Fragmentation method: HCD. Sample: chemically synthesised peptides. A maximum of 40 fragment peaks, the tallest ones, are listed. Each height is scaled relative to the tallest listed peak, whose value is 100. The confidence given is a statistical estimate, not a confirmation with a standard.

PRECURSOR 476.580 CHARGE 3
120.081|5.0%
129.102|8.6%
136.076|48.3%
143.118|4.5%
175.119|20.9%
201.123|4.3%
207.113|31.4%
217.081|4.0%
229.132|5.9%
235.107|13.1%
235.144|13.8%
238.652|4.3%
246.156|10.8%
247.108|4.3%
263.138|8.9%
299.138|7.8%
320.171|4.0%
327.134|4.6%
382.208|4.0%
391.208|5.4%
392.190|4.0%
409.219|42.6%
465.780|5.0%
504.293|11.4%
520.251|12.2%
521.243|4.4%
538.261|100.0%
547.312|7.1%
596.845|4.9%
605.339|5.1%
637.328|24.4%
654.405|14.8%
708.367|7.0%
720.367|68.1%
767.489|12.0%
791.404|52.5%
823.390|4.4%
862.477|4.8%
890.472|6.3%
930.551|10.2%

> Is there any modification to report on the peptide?
The answer is no.

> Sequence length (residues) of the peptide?
Number of residues: 12.

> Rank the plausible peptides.
* YRAITDAVEYAR (99%)

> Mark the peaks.
136.08 → Y immonium
175.12 → y1
207.11 → int(YA-CO)
217.08 → int(TD)
229.13 → y2-NH3
235.11 → int(YA)
246.16 → y2
320.17 → b2
391.21 → b3
392.19 → y3-NH3
409.22 → y3
504.29 → b4
520.25 → y4-H2O
538.26 → y4
605.34 → b5
637.33 → y5
708.37 → y6
720.37 → b6
791.40 → b7
823.39 → y7
862.48 → a8
890.47 → b8

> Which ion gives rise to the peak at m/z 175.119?
The annotation at m/z 175.119 is y1, which stands for the last residue (R), charge 1+.

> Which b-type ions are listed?
b2, b3, b4, b5, b6, b7 and b8.